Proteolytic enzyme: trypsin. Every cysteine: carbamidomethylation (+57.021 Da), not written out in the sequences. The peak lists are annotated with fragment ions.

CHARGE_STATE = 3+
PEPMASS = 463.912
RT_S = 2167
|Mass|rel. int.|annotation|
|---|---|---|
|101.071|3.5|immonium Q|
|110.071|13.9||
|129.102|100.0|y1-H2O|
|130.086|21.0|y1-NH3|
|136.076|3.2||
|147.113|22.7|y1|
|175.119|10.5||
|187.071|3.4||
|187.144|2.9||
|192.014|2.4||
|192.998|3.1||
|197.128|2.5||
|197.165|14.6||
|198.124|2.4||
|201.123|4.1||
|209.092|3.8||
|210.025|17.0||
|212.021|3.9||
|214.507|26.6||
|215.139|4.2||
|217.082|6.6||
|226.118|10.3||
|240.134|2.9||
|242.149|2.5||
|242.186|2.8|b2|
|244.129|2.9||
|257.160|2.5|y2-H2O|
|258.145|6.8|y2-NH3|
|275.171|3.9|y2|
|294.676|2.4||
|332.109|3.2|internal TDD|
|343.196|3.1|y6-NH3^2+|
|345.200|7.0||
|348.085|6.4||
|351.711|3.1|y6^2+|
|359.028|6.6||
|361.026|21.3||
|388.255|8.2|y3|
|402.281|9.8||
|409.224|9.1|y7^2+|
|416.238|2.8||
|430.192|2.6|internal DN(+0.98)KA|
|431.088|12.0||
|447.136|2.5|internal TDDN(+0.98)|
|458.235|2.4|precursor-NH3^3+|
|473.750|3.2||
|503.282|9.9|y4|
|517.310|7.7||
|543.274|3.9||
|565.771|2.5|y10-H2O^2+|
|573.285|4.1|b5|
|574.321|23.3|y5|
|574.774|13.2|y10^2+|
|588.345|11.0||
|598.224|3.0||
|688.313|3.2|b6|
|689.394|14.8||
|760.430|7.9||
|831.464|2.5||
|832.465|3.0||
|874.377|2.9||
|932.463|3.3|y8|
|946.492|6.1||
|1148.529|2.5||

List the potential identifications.
KITDDN(+0.98)KADLQK
Chance of being right: 0.99
Runners-up: none in contention

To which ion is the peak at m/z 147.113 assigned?
m/z 147.113 is due to y1, that is, the last residue (K), charge 1+.

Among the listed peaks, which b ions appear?
b2, b5 and b6.